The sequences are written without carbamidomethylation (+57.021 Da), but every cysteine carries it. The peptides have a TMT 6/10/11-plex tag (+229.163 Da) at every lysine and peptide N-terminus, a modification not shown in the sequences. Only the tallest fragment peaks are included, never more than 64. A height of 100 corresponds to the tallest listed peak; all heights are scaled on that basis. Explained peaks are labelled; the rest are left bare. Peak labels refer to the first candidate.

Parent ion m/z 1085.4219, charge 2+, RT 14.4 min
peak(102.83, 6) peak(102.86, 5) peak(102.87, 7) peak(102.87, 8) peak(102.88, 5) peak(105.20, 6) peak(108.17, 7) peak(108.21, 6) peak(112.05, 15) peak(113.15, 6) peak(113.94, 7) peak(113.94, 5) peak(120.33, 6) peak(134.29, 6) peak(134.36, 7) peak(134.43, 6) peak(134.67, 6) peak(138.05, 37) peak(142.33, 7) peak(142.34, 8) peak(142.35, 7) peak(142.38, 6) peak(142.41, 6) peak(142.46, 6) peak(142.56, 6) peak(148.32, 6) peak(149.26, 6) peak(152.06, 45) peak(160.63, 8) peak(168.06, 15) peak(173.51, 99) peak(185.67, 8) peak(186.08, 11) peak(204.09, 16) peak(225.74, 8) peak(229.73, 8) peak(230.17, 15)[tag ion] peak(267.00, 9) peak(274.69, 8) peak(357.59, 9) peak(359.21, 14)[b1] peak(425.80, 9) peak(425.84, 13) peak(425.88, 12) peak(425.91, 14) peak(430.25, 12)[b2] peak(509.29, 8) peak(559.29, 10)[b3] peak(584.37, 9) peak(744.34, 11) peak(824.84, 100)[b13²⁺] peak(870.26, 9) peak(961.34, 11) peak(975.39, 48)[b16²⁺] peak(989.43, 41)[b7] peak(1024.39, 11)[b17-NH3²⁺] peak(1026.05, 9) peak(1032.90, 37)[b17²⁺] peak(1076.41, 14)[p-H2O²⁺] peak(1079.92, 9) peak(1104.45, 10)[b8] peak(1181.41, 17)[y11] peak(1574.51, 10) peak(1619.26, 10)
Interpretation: EAEEGEDDRDSAN[Deamidated]GEDDS, 80%

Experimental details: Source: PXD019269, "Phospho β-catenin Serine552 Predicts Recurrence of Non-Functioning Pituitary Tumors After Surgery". Derived from Homo sapiens. SDS lysis of frozen tumour tissue, pooling per subgroup, trypsin digestion, TMT 4-plex labelling, basic pH RP fractionation into 12 fractions, TiO2 phosphopeptide enrichment; nanoLC-MS/MS on Orbitrap Fusion/Velos, HCD, data-dependent. Experimental condition: material: pituitary tumour tissue; clinical group: non-functioning pituitary tumour; extract: TiO2 phosphopeptide enrichment; tmt channels: non-invasive/non-recurrent (126), invasive (127, 129), recurrent (130); fraction: bRPLC fraction 2. Cleavage enzyme: trypsin. Fragmentation mode: HCD.